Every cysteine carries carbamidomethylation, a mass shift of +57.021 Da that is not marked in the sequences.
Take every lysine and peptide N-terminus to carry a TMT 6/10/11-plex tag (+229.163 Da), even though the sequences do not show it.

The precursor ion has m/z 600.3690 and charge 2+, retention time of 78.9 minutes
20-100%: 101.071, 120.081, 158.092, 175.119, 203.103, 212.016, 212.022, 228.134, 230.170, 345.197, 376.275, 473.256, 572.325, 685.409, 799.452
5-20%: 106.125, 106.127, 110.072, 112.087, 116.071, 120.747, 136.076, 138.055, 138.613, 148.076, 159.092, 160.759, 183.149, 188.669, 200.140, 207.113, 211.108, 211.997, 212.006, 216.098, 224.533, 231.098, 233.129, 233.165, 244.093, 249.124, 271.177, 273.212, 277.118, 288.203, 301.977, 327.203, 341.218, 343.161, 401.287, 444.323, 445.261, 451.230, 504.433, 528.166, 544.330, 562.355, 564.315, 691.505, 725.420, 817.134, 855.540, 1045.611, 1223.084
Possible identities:
#1 DQVLNLIR, very strong, 99%
PTMs: only the fixed ones
Chemical formula: C50[13C]4H95N14[15N]O15
Monoisotopic mass: 1198.7237 Da
Mass error: -0.2 ppm
Cleavages seen: 7 of 7
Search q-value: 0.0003
Species: Drosophila melanogaster
Observed mass: 1198.723 Da
Annotated peaks: 101.071: immonium Q; 112.087: immonium R-NH3; 158.092: y1-NH3; 175.119: y1; 230.170: whole tag; 271.177: y2-NH3; 288.203: y2; 327.203: int(VLN); 341.218: int(QVL); 345.197: b1; 401.287: y3; 445.261: a2; 473.256: b2; 544.330: a3; 572.325: b3; 685.409: b4; 799.452: b5; 855.540: y7

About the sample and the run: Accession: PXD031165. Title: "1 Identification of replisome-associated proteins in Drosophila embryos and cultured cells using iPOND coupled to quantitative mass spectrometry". The analysed material came from Drosophila melanogaster. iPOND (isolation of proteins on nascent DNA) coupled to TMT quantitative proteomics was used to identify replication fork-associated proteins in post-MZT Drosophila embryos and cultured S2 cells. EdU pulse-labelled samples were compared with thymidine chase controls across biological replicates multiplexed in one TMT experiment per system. Recorded for this sample: material: whole embryos; time: 3-5 h after egg laying (post-MZT); extract: iPOND streptavidin pull-down of EdU-labelled nascent chromatin; multiplexed conditions: EdU pulse and thymidine chase replicates. Proteolysis was carried out with trypsin. The fragments were produced by HCD.